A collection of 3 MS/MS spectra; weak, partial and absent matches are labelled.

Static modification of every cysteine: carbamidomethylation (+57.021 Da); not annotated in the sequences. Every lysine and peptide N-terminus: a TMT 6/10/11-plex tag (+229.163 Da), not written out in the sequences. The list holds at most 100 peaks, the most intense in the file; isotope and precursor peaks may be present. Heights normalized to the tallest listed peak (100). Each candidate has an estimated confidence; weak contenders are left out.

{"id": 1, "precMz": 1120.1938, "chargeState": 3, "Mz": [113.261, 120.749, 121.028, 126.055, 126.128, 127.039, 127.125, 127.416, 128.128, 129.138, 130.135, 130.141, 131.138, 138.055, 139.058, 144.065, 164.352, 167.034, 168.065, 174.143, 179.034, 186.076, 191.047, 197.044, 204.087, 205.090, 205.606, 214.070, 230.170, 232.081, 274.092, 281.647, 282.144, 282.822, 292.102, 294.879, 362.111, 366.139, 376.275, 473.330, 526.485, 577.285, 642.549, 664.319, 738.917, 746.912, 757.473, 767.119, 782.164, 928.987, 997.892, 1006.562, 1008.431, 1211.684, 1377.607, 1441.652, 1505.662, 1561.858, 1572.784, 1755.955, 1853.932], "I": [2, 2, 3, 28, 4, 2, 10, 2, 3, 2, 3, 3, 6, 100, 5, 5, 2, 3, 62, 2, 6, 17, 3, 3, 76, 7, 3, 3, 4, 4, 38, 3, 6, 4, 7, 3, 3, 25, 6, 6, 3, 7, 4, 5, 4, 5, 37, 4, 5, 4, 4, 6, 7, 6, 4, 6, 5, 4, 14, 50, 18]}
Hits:
  M(+15.99)AESPCSPSGQQPPS(+79.97)PPSPDELPANVK (confidence 65%)
  M(+15.99)AESPCSPSGQQPPSPPS(+79.97)PDELPANVK (confidence 25%)
Taxon: Homo sapiens
Annotated peaks, taking the likeliest candidate: reporter ion at 126.128; reporter ion at 127.125; reporter ion at 128.128; reporter ion at 129.138; reporter ion at 130.135; reporter ion at 130.141; reporter ion at 131.138; tag ion at 230.170; internal PPS at 282.144; internal PPS(+79.97) at 362.111; y1 at 376.275; b3 at 577.285; b4 at 664.319; y12++ at 746.912; y5 at 757.473; b7 at 1008.431; y9 at 1211.684; b11 at 1377.607; b12-CH4SO at 1441.652; b12 at 1505.662; y13-H3PO4 at 1561.858; y15-H3PO4 at 1755.955; y15 at 1853.932

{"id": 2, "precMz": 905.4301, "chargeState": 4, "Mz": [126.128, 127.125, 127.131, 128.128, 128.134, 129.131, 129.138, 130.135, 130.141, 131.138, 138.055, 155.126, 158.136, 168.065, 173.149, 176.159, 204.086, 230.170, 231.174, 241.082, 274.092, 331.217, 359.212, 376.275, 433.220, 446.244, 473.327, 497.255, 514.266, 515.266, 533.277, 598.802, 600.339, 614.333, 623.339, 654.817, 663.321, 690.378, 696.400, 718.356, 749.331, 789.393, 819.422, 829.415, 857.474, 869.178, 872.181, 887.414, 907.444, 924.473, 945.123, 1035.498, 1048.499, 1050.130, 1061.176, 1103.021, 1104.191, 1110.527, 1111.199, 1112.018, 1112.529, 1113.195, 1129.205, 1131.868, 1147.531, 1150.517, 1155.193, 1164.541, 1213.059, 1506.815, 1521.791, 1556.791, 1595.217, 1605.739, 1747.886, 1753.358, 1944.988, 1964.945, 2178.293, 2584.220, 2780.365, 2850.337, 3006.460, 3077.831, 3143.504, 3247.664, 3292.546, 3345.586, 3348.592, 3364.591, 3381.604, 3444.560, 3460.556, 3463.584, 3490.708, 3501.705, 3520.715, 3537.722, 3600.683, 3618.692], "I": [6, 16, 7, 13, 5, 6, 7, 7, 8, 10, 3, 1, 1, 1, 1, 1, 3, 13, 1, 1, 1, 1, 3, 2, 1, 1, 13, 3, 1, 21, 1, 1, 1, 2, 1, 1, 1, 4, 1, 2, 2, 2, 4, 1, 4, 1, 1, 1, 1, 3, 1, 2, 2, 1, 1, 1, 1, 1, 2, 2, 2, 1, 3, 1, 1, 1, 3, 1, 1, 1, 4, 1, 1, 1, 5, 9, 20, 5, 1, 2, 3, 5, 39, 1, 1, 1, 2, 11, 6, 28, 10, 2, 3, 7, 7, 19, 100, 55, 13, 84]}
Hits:
  ESS(+79.97)PEKEAEEGCPEKESEEGCPK (confidence 75%)
  ES(+79.97)SPEKEAEEGCPEKESEEGCPK (confidence 25%)
Taxon: Homo sapiens
Annotated peaks, taking the likeliest candidate: reporter ion at 126.128; reporter ion at 127.125; reporter ion at 127.131; reporter ion at 128.128; reporter ion at 128.134; reporter ion at 129.131; reporter ion at 129.138; reporter ion at 130.135; reporter ion at 130.141; reporter ion at 131.138; tag ion at 230.170; tag ion M+1 at 231.174; a1 at 331.217; b1 at 359.212; y1 at 376.275; b2 at 446.244; y2 at 473.327; b3-H3PO4 at 515.266; b6++ at 598.802; b7-H3PO4++ at 614.333; b7++ at 663.321; y4 at 690.378; y5 at 819.422; b12-H3PO4++ at 887.414; y7 at 1035.498; y15-H2O++ at 1103.021; y15++ at 1112.018; y15++ M+1 at 1112.529; y16++ at 1147.531; y8 at 1164.541; y9 at 1521.791; b10-H3PO4 at 1556.791; y11 at 1747.886; y13 at 1964.945; b16 at 2584.220; y18 at 2780.365; y20 at 3006.460; precursor at 3618.692

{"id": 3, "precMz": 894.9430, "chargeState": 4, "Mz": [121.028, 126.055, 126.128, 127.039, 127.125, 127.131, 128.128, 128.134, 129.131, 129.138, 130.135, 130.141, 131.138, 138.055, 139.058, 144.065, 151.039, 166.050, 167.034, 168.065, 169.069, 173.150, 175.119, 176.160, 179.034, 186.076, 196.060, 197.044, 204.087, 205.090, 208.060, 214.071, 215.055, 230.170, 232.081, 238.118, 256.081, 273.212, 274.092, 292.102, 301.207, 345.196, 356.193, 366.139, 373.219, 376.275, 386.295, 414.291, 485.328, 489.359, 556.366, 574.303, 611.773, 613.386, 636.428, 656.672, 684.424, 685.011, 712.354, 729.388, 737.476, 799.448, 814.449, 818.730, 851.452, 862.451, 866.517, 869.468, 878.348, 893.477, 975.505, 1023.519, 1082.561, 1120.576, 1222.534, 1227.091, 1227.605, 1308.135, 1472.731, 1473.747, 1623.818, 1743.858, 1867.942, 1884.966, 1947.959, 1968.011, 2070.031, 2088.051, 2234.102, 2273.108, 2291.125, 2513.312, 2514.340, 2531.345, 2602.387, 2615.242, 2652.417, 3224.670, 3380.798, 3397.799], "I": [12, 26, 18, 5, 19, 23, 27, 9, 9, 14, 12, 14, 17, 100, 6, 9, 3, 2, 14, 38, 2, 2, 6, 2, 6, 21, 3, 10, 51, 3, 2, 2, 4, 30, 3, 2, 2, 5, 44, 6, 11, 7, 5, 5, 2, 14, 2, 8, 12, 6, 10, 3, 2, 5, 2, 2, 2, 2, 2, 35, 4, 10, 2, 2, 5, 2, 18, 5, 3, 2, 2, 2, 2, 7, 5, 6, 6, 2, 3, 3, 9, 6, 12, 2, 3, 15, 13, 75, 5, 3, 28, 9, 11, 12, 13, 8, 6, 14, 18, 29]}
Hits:
  ALAAGADS(+79.97)PKTEEARPSPAPGPGT(+79.97)PTGTPTR (confidence 80%)
  ALAAGADS(+79.97)PKTEEARPS(+79.97)PAPGPGTPTGTPTR (confidence 5%)
  ALAAGADSPKTEEARPS(+79.97)PAPGPGT(+79.97)PTGTPTR (confidence 5%)
  ALAAGADSPKT(+79.97)EEARPSPAPGPGT(+79.97)PTGTPTR (confidence 5%)
Taxon: Homo sapiens
Annotated peaks, taking the likeliest candidate: reporter ion at 126.128; reporter ion at 127.125; reporter ion at 127.131; reporter ion at 128.128; reporter ion at 128.134; reporter ion at 129.131; reporter ion at 129.138; reporter ion at 130.135; reporter ion at 130.141; reporter ion at 131.138; y1 at 175.119; tag ion at 230.170; a1 at 273.212; b1 at 301.207; y3-NH3 at 356.193; y3 at 373.219; a2 at 386.295; b2 at 414.291; b3 at 485.328; b4 at 556.366; b5 at 613.386; b6 at 684.424; y7 at 729.388; b7 at 799.448; y11-H3PO4 at 1023.519; y12-H3PO4 at 1120.576

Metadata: This sample is of Homo sapiens origin. Cleavage enzyme: trypsin. The instrument used was Q Exactive. Peaks come from MaxQuant's processed lists, in which most multiply charged fragments are given as 1+.